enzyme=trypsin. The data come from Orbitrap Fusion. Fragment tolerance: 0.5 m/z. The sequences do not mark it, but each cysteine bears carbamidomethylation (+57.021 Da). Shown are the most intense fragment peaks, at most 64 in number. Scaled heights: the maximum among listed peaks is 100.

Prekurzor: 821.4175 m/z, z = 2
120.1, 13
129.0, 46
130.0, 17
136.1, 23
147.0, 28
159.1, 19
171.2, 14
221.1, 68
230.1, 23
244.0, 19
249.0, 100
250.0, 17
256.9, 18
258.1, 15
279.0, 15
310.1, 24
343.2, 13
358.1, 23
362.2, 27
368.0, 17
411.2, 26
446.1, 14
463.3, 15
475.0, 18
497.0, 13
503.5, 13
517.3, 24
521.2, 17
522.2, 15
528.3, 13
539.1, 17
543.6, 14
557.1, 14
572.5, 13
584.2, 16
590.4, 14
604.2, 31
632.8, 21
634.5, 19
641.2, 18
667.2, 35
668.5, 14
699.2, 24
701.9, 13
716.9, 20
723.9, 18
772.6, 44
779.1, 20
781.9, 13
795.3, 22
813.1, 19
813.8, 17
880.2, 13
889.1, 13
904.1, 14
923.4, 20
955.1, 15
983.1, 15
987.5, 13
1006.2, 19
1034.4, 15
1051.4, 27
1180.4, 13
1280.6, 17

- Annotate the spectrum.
  120.1 = immonium F, 129.0 = y1-H2O, 136.1 = immonium Y, 147.0 = y1, 221.1 = a2, 249.0 = b2, 310.1 = y2, 362.2 = b3, 411.2 = y3, 463.3 = b4, 521.2 = y4-H2O, 539.1 = y4, 590.4 = y9^2+, 667.2 = y5, 795.3 = y6, 923.4 = y7, 1034.4 = y8-NH3, 1051.4 = y8, 1280.6 = y10

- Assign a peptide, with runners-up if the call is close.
  TFITQQQQQQTYK (confident)

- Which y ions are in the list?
  y1, y2, y3, y4, y5, y6, y7, y8, y9 and y10.

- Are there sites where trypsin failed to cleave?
  There are none.

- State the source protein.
  UpSET, isoform A (upSET, Q9VUB5, Drosophila melanogaster), residues 299 to 311.

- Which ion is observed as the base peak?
  Ion b2 is the peak at m/z 249.0: the first 2 residues (TF), charge 1+.